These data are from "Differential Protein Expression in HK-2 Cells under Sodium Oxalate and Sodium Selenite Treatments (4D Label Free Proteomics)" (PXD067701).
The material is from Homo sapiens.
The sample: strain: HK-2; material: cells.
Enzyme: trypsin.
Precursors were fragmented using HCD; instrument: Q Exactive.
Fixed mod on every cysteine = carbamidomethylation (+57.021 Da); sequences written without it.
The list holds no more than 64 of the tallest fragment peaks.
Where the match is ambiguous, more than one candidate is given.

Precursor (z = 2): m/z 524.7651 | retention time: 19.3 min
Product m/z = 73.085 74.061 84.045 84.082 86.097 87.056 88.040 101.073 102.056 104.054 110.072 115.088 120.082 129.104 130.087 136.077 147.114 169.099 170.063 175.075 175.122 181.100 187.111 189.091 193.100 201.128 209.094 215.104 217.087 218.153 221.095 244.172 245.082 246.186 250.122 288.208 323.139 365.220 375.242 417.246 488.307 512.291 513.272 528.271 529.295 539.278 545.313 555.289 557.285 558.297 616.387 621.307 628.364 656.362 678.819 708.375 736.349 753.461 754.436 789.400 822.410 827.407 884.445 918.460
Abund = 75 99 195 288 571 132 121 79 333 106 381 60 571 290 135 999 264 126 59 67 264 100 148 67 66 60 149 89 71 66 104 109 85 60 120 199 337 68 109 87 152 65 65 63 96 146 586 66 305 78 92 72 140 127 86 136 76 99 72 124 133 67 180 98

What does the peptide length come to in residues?
A total of 9 residues.

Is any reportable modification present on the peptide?
Negative.

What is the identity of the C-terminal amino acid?
The residue is arginine (R).

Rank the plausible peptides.
EPNYGAEIR
Posterior probability: 0.99

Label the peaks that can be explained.
mz,ion
84.045,imm(E-H2O)
86.097,imm(L/I)
87.056,imm(N)
102.056,a1
136.077,imm(Y)
175.122,y1
209.094,b2-H2O
288.208,y2
323.139,b3-H2O
417.246,y3
545.313,y5
708.375,y6
822.410,y7

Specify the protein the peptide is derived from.
Versican core protein (VCAN, P13611), residues 1914 to 1922.

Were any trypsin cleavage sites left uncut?
No missed sites.

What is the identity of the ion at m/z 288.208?
The signal at m/z 288.208 corresponds to y2, namely the last 2 residues (IR), charge 1+.